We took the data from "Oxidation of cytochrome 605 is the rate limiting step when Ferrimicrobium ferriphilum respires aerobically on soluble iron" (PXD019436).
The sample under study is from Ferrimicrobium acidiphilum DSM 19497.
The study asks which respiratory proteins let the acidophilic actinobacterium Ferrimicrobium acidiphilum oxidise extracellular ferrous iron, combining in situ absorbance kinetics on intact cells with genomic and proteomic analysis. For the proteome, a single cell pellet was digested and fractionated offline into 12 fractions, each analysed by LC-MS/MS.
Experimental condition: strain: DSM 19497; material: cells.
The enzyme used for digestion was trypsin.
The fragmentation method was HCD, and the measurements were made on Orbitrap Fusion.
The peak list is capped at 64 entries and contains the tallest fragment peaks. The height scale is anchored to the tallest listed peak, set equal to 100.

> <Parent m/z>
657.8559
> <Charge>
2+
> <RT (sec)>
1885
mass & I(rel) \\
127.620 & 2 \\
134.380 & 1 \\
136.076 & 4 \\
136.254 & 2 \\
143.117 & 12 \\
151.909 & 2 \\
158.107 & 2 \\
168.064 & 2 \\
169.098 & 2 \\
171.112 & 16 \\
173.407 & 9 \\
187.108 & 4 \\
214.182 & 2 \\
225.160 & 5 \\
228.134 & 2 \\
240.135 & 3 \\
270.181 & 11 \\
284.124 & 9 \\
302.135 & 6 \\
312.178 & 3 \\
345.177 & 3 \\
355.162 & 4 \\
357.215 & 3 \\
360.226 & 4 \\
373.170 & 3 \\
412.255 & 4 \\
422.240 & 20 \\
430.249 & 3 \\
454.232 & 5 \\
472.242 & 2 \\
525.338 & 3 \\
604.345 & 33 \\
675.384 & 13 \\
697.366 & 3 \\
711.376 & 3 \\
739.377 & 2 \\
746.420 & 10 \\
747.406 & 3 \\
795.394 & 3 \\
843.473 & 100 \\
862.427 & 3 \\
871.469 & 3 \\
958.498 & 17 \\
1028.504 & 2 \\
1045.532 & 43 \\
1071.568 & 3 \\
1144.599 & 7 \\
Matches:
1. GLVSDPAAPFGGVK, secure, 99%
PTMs: none
Elemental formula: C60H95N15O18
Monoisotopic mass: 1313.6980 Da
Error: -0.5 ppm
Backbone bonds with an ion: 8 of 13
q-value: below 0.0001
Protein: Succinate-semialdehyde dehydrogenase [NADP(+)] GabD (gabD1, A0A0D8FW00)
Position in protein: 445-458
Species: Ferrimicrobium acidiphilum
Neutral mass: 1313.697 Da
Residues whose order the peaks leave open: G1-L2, P9-F10, G11-K14
Labelled peaks: y4 at 360.23, y6 at 604.35, y7 at 675.38, y8 at 746.42, y9 at 843.47, y9(2+) at 422.24, y10 at 958.50, y11 at 1045.53, y12 at 1144.60, b2 at 171.11, b3 at 270.18, b4 at 357.22, b5 at 472.24, y11-17 at 1028.50, b5-18 at 454.23, a2 at 143.12, internal PA at 169.10, internal VS at 187.11, internal PAA at 240.14, internal DPA at 284.12, internal VSD at 302.14, internal DPAA at 355.16